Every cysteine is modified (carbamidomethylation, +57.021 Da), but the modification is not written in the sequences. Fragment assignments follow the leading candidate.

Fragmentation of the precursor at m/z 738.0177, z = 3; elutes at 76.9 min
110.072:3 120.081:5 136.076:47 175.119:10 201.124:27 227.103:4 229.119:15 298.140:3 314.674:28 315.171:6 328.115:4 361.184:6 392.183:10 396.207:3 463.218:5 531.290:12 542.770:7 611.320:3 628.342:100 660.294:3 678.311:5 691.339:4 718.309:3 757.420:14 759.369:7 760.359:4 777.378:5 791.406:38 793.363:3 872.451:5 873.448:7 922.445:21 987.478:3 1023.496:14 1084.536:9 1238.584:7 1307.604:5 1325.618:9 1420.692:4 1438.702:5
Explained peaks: 175.119 y1; 542.770 y10²⁺; 691.339 y13²⁺; 718.309 b6; 757.420 y7; 872.451 y8; 987.478 y9; 1084.536 y10
Suggested sequence: SELCLDLPEAPDDPAALETR
ID confidence: fairly high
Formula: C93H150N24O36S | Calculated monoisotopic mass: 2211.0365 Da | Precursor error: -2.4 ppm | Explained intensity: 12% | Backbone bonds with an ion: 7 of 19 | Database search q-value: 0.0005 | Source protein: KN motif and ankyrin repeat domain-containing protein 2 (Kank2, Q8BX02) | Residues: 248-267 | Protein's organism: Mus musculus | Neutral mass: 2211.031 Da | Residues whose order the peaks leave open: S1-D6, P8-A10, P14-T19

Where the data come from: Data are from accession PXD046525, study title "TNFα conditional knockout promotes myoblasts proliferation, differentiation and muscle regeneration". The sample is from Mus musculus. Digested with trypsin. The mass spectrometer used was Orbitrap Exploris 480, with HCD as the fragmentation method.